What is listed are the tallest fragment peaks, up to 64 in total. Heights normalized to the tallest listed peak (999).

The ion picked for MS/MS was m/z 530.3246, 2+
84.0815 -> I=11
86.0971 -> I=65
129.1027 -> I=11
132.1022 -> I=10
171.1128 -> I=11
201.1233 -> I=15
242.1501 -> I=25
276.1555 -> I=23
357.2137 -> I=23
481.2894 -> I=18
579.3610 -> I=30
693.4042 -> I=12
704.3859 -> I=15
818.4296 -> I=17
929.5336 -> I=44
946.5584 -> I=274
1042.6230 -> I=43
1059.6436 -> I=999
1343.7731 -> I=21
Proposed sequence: IPRNPPPRL
Estimated confidence: near certain
Other possibilities: none
Modified residues: none | Formula: C48H82N16O11 | Cleavages seen: 4 of 8 | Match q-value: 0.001
Fragment annotation:
  86.0971 Imm-L/I
  132.1022 y1
  481.2894 b4
  579.3610 y5
  693.4042 y6
  929.5336 y8-NH3
  946.5584 y8
  1059.6436 precursor

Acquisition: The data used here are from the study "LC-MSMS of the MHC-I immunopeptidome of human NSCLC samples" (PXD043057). Taxonomy: Homo sapiens. The sample: material: lung tumor tissue; clinical group: non-small cell lung carcinoma; extract: MHC class I immunoprecipitation (W6/32), eluted peptides. Prep note: protease digestion skipped. Instrument = orbitrap.